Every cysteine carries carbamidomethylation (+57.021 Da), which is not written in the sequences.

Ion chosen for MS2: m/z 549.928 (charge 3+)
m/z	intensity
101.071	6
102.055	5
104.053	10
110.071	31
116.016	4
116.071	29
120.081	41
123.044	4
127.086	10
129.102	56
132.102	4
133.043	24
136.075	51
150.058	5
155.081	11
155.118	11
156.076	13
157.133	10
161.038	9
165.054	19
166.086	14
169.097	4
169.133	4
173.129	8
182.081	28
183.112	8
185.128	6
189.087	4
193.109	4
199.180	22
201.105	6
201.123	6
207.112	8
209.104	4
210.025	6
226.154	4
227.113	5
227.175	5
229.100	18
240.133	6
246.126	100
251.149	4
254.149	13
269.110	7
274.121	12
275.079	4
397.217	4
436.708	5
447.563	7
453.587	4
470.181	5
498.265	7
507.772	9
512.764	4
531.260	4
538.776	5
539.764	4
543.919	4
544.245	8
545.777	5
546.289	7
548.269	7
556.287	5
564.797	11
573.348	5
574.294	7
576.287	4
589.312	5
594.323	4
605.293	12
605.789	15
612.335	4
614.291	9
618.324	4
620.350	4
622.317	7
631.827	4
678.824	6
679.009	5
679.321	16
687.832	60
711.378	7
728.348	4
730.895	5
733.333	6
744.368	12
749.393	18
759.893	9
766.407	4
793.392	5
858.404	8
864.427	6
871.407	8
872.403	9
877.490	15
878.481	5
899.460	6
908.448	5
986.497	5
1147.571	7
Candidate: CIMDNHKERIANF
Confidence: very strong
Close rivals: none
Modified residues: only the fixed ones
Intensity explained: 38%
Backbone bonds with an ion: 9 of 12
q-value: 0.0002
Species: Homo sapiens
Precursor neutral mass: 1646.762 Da
Residues the ladder does not order: R9-N12
Matched peaks: {"166.09": "y_1", "620.35": "y_5", "749.39": "y_6", "877.49": "y_7", "507.77": "y_8^2+", "564.80": "y_9^2+", "622.32": "y_10^2+", "687.83": "y_11^2+", "744.37": "y_12^2+", "274.12": "b_2", "556.29": "y_9-NH3^2+", "678.82": "y_11-H2O^2+", "679.32": "y_11-NH3^2+", "733.33": "b_12-NH3^2+", "133.04": "a_1", "246.13": "a_2", "543.92": "parent-H2O^3+", "102.06": "immonium E", "104.05": "immonium M", "110.07": "immonium H", "120.08": "immonium F"}

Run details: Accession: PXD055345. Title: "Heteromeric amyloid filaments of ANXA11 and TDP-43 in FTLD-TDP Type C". Organism: Homo sapiens. Conditions of this sample: material: prefrontal cortex, sarkosyl-insoluble filament extract; clinical group: FTLD-TDP type C; extract: sarkosyl-insoluble, chymotrypsin digest; fraction: 4. The proteins were cleaved with chymotrypsin. MS instrument: Q Exactive Plus | fragmentation: HCD.